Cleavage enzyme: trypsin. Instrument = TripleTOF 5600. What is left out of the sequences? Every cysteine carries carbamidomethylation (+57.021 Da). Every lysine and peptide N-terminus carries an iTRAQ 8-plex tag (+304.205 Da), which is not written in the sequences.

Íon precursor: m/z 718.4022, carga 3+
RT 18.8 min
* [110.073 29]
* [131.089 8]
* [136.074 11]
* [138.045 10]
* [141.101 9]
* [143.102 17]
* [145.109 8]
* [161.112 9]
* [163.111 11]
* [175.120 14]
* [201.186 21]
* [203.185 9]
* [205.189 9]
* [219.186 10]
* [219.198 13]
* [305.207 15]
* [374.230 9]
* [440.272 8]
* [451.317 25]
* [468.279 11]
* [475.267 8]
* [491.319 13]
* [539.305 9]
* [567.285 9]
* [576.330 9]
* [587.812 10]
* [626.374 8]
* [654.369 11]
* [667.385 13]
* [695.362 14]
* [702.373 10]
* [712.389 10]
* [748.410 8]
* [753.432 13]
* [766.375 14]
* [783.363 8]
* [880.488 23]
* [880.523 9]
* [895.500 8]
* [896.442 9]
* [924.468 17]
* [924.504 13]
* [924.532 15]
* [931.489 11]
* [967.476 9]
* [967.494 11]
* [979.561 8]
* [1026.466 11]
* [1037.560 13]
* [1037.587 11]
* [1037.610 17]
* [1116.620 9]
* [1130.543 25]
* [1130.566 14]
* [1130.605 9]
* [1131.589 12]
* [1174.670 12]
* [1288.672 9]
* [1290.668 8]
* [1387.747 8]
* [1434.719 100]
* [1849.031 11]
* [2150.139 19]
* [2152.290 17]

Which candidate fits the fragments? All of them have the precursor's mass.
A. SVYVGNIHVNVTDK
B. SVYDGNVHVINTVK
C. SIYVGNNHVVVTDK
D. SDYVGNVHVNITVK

SVYVGNIHVNVTDK, candidate A. A count of matched b and y ions gives 12 for A, 3 for B, 4 for C and 2 for D.

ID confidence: very strong
Assignments:
- 451.32: y1
- 667.39: y3
- 880.49: y5
- 979.56: y6
- 1116.62: y7
- 491.32: b2
- 654.37: b3
- 753.43: b4
- 924.50: b6
- 1037.59: b7
- 1174.67: b8
- 587.81: b8²⁺
- 1387.75: b10
- 626.37: a3
- 712.39: parent-H2O³⁺
- 110.07: imm H
- 136.07: imm Y
- 305.21: intact tag